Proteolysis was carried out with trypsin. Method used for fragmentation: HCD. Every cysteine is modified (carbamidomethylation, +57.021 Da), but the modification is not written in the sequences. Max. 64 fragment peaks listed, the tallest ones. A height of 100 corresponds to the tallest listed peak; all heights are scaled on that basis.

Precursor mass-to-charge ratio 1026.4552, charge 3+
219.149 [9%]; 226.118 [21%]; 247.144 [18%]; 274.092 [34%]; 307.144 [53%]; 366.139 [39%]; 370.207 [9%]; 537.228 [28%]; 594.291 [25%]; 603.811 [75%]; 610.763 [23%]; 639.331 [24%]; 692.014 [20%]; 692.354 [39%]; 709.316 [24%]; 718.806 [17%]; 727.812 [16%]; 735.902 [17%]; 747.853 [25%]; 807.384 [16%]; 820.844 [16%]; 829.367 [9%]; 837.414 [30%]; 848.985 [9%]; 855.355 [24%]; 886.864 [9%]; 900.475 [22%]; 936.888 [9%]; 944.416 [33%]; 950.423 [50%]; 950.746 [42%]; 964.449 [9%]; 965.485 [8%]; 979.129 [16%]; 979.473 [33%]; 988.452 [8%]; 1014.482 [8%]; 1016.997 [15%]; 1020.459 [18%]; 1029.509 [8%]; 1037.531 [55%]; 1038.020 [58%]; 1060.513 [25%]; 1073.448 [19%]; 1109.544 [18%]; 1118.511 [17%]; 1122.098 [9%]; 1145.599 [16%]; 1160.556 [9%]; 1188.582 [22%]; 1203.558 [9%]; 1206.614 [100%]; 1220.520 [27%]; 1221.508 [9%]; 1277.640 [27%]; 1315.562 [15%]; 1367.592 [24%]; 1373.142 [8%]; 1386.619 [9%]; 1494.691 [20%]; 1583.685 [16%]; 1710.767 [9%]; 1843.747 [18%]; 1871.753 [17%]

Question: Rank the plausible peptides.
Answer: IN[+0.9840]HCRFDEFFSEGCAPGSKKDSSLCK, 0.99

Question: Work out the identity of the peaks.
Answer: 226.118 (internal APG); 307.144 (y(2)+); 370.207 (internal PGSK); 537.228 (b(8)++); 594.291 (y(5)+); 603.811 (y(11)++); 610.763 (b(9)++); 639.331 (y(12)++); 709.316 (y(6)+); 718.806 (b(11)-H2O++); 727.812 (b(11)++); 747.853 (y(14)++); 820.844 (b(13)++); 829.367 (b(6)+); 837.414 (y(7)+); 944.416 (b(7)+); 950.423 (y(24)+++); 1020.459 (precursor-H2O+++); 1073.448 (b(8)+); 1109.544 (y(10)+); 1206.614 (y(11)+); 1220.520 (b(9)+); 1277.640 (y(12)+); 1367.592 (b(10)+); 1494.691 (y(14)+); 1583.685 (b(12)+); 1710.767 (y(16)+); 1843.747 (a(15)+); 1871.753 (b(15)+)